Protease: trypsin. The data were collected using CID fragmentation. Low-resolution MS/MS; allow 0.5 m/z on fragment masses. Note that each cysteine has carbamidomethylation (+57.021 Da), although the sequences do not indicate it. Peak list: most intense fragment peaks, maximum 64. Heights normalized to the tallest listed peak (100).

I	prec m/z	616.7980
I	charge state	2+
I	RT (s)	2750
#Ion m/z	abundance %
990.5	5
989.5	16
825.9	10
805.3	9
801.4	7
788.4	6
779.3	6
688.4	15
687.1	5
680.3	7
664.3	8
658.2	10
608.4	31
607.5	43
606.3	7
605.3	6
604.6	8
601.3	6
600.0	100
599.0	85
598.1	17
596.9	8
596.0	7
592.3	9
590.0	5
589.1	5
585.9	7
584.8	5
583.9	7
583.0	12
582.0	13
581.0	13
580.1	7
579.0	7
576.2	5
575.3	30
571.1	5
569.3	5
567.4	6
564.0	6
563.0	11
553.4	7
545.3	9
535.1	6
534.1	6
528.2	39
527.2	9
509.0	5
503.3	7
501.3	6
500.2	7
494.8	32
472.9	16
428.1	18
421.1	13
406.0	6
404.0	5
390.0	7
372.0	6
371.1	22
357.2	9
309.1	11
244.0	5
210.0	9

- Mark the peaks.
  y3 +SQH 371.1 | y4 +G 428.1 | y5 +F 575.3 | y6 +I 688.4 | y7 +L 801.4 | y9 +ST 989.5 | b2 +NE 244.0 | b5 +STL 545.3 | b6 +I 658.2 | b7 +F 805.3 | b5-18 527.2 | b5-17 528.2 | b7-17 788.4 | precursor-18^2+ 607.5 | y3 isotope 372.0 | y5 isotope 576.2 | y9 isotope 990.5

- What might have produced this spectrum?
  1. NESTLIFGSQH [99%]

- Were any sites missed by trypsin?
  No, none.

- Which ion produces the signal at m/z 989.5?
  For m/z 989.5, the assignment is y9: the last 9 residues (STLIFGSQH), charge 1+.

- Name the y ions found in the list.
  y3, y4, y5, y6, y7 and y9.